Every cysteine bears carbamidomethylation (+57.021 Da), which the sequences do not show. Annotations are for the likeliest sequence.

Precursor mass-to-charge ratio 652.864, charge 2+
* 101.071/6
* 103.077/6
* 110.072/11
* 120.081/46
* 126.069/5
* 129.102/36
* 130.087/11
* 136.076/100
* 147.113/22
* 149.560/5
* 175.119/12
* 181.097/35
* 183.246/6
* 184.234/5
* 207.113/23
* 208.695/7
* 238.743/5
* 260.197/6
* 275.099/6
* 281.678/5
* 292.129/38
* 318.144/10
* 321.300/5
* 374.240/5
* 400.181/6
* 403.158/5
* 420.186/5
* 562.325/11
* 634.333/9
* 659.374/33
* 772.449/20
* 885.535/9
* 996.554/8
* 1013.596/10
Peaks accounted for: 147.113 is y1; 260.197 is y2; 374.240 is y3; 659.374 is y5; 772.449 is y6; 885.535 is y7; 1013.596 is y8; 292.129 is b2; 420.186 is b3; 129.102 is y1-18; 130.087 is y1-17; 562.325 is y9-18(2+); 275.099 is b2-17; 403.158 is b3-17; 400.181 is K[Formyl]EN internal; 101.071 is imm. Q; 136.076 is imm. Y
Peptide: YQQLIK[Formyl]ENLK
Match probability: 0.90
Modifications: formylation on K6
Molecular formula: C59H97N15O18
Explained intensity: 62%
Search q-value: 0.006

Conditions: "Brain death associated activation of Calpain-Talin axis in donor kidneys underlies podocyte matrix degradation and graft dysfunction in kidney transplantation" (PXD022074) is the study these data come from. Organism(s): Homo sapiens. Experimental condition: run type: fraction series; material: kidney cortex biopsy, pooled; fraction: gel slice 13. Proteins were subjected to digestion with trypsin. The experiment used Q Exactive HF as its mass spectrometer.